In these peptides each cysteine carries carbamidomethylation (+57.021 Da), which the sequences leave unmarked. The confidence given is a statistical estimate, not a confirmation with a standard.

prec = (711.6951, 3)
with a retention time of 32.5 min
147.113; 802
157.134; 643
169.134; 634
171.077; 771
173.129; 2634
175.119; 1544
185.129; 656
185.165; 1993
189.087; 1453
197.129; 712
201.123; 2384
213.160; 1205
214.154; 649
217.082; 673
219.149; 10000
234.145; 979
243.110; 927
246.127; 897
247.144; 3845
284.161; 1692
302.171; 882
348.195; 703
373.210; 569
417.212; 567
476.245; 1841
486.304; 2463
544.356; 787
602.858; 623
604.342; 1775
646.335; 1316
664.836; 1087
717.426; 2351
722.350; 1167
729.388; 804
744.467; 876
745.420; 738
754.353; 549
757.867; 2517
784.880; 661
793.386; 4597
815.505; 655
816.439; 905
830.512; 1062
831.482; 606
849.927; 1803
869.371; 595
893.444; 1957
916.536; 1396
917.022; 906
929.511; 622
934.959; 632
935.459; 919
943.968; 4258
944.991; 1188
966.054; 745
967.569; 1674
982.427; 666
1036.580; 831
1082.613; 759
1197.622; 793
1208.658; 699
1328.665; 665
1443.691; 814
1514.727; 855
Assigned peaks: {"147.113": "y1+ +K", "234.145": "y2+ +S", "476.245": "y4+ +NQ", "604.342": "y5+ +K", "717.426": "y6+ +L", "830.512": "y7+ +I", "967.569": "y8+ +H", "1197.622": "y10+ +DD", "1328.665": "y11+ +M", "664.836": "y11++", "1443.691": "y12+ +D", "722.350": "y12++", "1514.727": "y13+ +A", "757.867": "y13++", "793.386": "y14++ +A", "849.927": "y15++ +L", "893.444": "y16++ +S", "943.968": "y17++ +T", "247.144": "b2+ +FV", "348.195": "b3+ +T", "784.880": "y14-NH3++", "934.959": "y17-H2O++", "935.459": "y17-NH3++", "417.212": "b4-H2O+", "219.149": "a2+", "157.134": "internal-LA-CO", "171.077": "internal-TS-H2O", "173.129": "internal-VT-CO", "185.129": "internal-LA", "189.087": "internal-TS", "201.123": "internal-VT", "243.110": "internal-NQ", "284.161": "internal-TSL-H2O", "302.171": "internal-TSL", "373.210": "internal-TSLA"}
Match: FVTSLAADMDDHILKNQSK (confidence 0.99)
Elemental formula: C92H149N25O31S | Monoisotopic mass: 2132.0572 Da | Precursor error: +2.9 ppm | Explained intensity: 69% | Bond coverage: 15 of 18 | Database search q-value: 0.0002 | Taxon: Arabidopsis thaliana | Residues whose order the peaks leave open: F1-V2, N16-Q17

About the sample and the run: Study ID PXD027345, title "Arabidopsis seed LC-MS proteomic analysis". Derived from Arabidopsis thaliana. Freeze-dried seeds extracted in Tris/sucrose/KCl/MgCl2 buffer with cycloheximide and chloramphenicol; chloroform/methanol precipitation; tryptic digest; Oasis HLB SPE cleanup; nanoAcquity 2-D UPLC coupled to Q Exactive HF. The sample: strain: Columbia-0; material: germinating seeds; genotype: wild type; extract: total protein, chloroform/methanol precipitation, tryptic digest. Digest: trypsin. Instrument: Q Exactive HF; fragmentation: HCD.